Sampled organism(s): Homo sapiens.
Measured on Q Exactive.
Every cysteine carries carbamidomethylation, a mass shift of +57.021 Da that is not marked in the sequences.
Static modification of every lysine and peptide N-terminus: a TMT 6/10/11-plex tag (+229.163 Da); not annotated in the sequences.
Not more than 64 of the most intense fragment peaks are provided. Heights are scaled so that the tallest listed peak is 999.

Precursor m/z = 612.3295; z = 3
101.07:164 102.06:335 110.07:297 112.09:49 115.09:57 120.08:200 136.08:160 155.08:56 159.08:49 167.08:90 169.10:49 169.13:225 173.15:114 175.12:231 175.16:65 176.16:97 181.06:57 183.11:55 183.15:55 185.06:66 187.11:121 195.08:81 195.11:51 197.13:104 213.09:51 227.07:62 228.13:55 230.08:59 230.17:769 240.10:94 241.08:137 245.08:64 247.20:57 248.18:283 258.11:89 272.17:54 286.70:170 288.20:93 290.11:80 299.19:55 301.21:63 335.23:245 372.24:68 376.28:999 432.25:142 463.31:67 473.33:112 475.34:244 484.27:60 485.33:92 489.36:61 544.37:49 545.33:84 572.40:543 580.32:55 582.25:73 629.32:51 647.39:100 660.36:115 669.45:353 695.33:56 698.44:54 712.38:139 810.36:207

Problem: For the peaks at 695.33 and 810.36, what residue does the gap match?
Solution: The difference is 115.03, which corresponds to aspartate (D), residue mass 115.03.

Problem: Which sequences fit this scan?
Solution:
- S(ph)QGLDVQEPPVK (99%)

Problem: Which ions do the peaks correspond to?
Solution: 376.28: y1, 230.17: cleaved tag, 572.40: y3, 669.45: y4, 102.06: Imm-E, 335.23: y4^2+, 475.34: y2, 810.36: b5, 286.70: y3^2+, 101.07: Imm-Q, 712.38: b5-H3PO4, 582.25: b3, 484.27: b3-H3PO4, 695.33: b4

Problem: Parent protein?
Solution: Centrosomal protein of 152 kDa (CEP152, O94986), residues 1552 to 1563.